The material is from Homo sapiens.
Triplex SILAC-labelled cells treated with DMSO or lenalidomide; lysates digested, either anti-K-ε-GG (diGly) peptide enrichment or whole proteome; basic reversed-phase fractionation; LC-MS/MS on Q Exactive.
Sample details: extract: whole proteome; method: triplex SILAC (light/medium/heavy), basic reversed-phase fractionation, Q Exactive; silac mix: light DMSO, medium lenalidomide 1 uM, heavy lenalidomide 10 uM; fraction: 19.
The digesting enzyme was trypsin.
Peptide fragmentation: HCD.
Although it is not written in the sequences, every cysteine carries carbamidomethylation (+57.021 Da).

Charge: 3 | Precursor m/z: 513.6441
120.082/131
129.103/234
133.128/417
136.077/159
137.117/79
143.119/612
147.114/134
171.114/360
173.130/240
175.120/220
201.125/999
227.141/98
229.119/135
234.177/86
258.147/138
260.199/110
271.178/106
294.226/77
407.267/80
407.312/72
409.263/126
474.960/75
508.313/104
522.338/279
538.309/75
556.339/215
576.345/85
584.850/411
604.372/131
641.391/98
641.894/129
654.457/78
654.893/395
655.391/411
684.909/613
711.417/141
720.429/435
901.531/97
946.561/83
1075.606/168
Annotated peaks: [(147.114, "y_1 +K"), (260.199, "y_2 +L"), (407.267, "y_3 +F"), (508.313, "y_4 +T"), (901.531, "y_7 +KQH"), (556.339, "y_9^2 +PI"), (584.850, "y_10^2 +G"), (641.391, "y_11^2 +L"), (684.909, "y_12^2 +S"), (720.429, "y_13^2 +A"), (171.114, "b_2 +VA"), (258.147, "b_3 +S"), (129.103, "y_1-18"), (711.417, "y_13-18^2"), (143.119, "a_2"), (173.130, "int. SL-28"), (201.125, "int. SL"), (120.082, "immonium F"), (641.894, "y_11^2 13C")]
Match: VASLGPIKQHTFLK, probability 0.99
Modified residues: none | Chemical formula: C72H119N19O18 | Mass error: +8.1 ppm | Cleavages seen: 10 of 13 | Precursor neutral mass: 1537.910 Da